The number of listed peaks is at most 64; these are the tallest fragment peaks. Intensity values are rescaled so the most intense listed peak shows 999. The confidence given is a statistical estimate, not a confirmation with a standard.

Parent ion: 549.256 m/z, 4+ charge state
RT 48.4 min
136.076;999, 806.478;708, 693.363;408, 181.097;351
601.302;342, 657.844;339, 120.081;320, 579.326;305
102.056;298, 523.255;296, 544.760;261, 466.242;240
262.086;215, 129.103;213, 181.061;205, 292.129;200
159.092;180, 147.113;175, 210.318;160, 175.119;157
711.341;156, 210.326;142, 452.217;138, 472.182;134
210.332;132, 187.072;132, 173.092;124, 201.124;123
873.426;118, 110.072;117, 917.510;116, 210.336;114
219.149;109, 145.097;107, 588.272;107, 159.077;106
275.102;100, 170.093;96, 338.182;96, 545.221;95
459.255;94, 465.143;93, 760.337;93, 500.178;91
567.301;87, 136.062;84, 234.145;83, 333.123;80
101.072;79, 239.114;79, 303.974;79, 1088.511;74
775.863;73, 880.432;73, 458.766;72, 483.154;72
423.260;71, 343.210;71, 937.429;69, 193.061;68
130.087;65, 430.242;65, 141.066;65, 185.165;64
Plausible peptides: {"ATGEADVEFVTHEDAVAAM(ox)SK": "99%"}
PTMs: oxidation on M19 | Elemental formula: C92H144N24O36S | Theoretical neutral mass: 2192.9896 Da | Explained intensity: 30% | Cleavages seen: 11 of 20 | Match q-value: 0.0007 | Protein match: Heterogeneous nuclear ribonucleoprotein H3 (Hnrnph3, D3Z3N4) | Residues: 233-253 | Neutral mass: 2192.995 Da | Stretches of unproven order: A1-T2, G3-D6, F9-V10, T11-H12, E13-D14, A15-V16, A18-M19
Assigned peaks: E immonium 102.056, H immonium 110.072, F immonium 120.081, y1-H2O 129.103, y1-NH3 130.087, a2 145.097, y1 147.113, b2 173.092, y2 234.145, y7-H2O++ 338.182, y4 452.217, y5-CH4SO 459.255, y5 523.255, b6 545.221, y11++ 588.272, y7 693.363, y13++ 711.341, y14++ 775.863, y9-CH4SO 873.426, y9 937.429

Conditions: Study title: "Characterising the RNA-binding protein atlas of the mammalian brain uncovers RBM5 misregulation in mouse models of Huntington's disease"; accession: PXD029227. The sample was taken from Mus musculus. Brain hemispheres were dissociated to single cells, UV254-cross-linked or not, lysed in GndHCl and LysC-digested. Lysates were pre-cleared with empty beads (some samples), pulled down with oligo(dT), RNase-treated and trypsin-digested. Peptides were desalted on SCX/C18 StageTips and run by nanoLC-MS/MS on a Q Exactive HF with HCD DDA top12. Conditions of this sample: material: brain hemisphere dissociated cells; genotype: wild type (R6/2 littermate); treatment: UV cross-linked (254 nm); extract: oligo(dT) pull-down of RNA-bound peptides; method: Q Exactive HF, C18 nanoLC, DDA. Proteolysis: trypsin. The fragmentation method was HCD.